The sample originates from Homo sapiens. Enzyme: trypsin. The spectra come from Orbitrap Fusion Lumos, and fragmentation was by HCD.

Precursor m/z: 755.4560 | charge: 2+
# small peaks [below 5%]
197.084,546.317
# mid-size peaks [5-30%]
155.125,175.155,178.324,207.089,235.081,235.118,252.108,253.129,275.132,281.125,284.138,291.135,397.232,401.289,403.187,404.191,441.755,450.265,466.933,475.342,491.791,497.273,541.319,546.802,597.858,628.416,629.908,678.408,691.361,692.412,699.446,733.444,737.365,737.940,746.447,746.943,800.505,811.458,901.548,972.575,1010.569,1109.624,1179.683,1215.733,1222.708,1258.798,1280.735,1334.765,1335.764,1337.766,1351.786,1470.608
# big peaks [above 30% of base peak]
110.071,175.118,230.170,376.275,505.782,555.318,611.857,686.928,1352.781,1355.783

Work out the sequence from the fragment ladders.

The 2+ precursor ion, m/z 755.4560, has neutral mass 1508.897 Da.

y ladder as read from the C-terminus, with water plus a proton (19.018) as the base:
y1 175.118: +156.100 = R
y3 401.289: +226.171 = possibly L/I + L/I
y5 628.416: +227.127 = a gap, perhaps A + R, or L/I + N, or Q + V
y6 699.446: +71.030 = A
y7 800.505: +101.059 = T
y8 901.548: +101.043 = T
y9 1258.798: +357.250 = K(+229.16)
The gap from the last y ion to the whole peptide (MH+) is 251.11, which corresponds to a gap, perhaps H + N

b series read N-terminus first; origin at a proton (1.007):
b2 252.108: +251.101 = a gap, perhaps H + N
b(n) 811.458: +559.350 = an unassigned stretch
b(n) 1010.569: +199.111 = a gap, perhaps A + Q
b(n) 1109.624: +99.055 = V
b(n) 1222.708: +113.084 = L/I
Remaining mass between the last b ion and MH+ - H2O: 269.19 = a gap, perhaps L/I + R

Between the cleavages of b 1010.569 and y 628.416, by the precursor mass: 128.07 = Q
Between the cleavages of b 1222.708 and y 175.118, by the precursor mass: 113.09 = L/I

From these steps alone: [251.101 Da]K[TMT6plex]TTAQVLLR. Each L may be isoleucine.

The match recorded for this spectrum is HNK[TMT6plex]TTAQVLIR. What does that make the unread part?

251.101: HN, 251.102 by calculation
The whole peptide comes to 1508.899 Da, against 1508.897 measured.

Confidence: 0.99
Fragment assignments: 110.071 (Imm-H), 175.118 (y1), 230.170 (intact tag), 235.081 (b2-NH3), 252.108 (b2), 397.232 (b5-H2O 2+), 401.289 (y3), 441.755 (b6 2+), 497.273 (b7-NH3 2+), 505.782 (b7 2+), 546.317 (b8-H2O 2+), 546.802 (b8-NH3 2+), 555.318 (b8 2+), 611.857 (b9 2+), 628.416 (y5), 629.908 (y9 2+), 678.408 (y10-NH3 2+), 686.928 (y10 2+), 692.412 (b4-H2O), 699.446 (y6), 746.447 (parent-H2O 2+), 746.943 (parent-NH3 2+), 800.505 (y7), 811.458 (b5), 901.548 (y8), 1010.569 (b7), 1109.624 (b8), 1222.708 (b9), 1258.798 (y9)